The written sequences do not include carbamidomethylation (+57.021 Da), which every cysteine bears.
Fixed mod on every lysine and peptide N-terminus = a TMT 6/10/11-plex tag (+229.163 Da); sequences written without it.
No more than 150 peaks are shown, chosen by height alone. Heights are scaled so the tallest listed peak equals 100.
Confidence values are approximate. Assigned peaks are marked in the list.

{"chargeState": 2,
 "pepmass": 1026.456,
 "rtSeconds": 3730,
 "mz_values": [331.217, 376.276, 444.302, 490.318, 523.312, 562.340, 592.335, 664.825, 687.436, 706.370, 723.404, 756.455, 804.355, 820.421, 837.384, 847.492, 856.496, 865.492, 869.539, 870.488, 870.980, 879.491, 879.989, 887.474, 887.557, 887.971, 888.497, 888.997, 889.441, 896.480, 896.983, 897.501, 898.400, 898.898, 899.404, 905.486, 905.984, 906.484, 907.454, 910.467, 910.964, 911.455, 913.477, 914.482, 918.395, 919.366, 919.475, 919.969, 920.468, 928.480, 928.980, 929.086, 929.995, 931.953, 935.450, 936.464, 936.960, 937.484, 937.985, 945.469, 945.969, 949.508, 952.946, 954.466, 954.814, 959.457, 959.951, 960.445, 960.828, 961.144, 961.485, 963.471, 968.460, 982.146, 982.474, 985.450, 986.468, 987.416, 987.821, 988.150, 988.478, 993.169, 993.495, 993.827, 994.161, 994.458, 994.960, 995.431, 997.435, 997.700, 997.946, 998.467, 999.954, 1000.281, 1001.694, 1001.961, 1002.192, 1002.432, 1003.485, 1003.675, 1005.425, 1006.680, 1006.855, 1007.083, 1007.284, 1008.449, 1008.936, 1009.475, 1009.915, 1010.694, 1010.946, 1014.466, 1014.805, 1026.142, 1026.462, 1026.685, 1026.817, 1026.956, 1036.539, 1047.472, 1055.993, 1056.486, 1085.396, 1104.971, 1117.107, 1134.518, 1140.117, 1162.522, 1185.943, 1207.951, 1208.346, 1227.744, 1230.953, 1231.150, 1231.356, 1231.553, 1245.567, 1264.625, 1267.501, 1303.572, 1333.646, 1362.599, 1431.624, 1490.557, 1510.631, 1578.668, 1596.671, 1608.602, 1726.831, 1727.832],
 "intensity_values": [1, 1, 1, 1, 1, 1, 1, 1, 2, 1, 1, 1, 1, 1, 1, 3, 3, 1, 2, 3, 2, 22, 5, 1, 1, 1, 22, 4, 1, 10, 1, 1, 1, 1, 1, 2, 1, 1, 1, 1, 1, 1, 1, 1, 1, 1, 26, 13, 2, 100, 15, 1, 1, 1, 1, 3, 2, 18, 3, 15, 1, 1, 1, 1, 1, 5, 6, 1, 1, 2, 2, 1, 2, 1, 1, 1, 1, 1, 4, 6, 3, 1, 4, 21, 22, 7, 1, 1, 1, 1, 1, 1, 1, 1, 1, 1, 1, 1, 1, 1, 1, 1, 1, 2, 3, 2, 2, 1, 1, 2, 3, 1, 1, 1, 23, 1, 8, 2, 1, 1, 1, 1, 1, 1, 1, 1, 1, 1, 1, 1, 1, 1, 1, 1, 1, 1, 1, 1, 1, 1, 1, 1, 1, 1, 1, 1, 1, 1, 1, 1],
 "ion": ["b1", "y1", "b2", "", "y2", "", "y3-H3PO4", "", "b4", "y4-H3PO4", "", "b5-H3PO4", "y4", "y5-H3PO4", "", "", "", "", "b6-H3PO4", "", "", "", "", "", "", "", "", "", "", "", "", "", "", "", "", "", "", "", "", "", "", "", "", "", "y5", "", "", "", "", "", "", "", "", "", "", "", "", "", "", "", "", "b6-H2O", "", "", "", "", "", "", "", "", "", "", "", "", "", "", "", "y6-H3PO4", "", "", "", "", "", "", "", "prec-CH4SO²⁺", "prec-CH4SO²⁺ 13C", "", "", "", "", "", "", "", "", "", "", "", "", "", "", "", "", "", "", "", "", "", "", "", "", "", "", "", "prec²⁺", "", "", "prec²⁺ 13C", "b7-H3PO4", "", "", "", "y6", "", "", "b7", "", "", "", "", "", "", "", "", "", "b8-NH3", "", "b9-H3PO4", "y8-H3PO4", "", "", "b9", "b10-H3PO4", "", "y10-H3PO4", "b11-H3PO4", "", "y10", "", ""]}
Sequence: TLSRS[Phospho]LS[Phospho]NNS[Phospho]M[Oxidation]K (0.75); alternatively TLS[Phospho]RSLS[Phospho]NNS[Phospho]M[Oxidation]K (0.05)
The peaks do not settle the modification site.
Neutral mass: 2050.897 Da

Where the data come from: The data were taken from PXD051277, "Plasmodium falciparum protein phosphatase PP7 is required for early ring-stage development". Derived from Plasmodium falciparum 3D7. Digestion of the proteins employed trypsin. Note that the data were acquired on Orbitrap Eclipse with CID fragmentation.